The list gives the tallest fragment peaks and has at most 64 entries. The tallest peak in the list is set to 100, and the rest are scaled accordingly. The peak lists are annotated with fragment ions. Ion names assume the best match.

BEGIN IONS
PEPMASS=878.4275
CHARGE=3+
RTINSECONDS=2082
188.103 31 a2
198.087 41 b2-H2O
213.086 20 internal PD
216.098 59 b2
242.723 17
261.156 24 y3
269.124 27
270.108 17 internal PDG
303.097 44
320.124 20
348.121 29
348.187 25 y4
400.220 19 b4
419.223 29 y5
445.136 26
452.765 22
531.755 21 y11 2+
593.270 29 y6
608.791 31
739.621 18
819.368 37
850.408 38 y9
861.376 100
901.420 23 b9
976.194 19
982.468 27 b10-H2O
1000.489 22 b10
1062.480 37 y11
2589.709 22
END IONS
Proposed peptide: NTLAGHSGYVNTVAVSPDGSLC(pam)ASGGK
Conf.: 0.40

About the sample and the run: The digesting enzyme was trypsin. How were the ions fragmented? By HCD.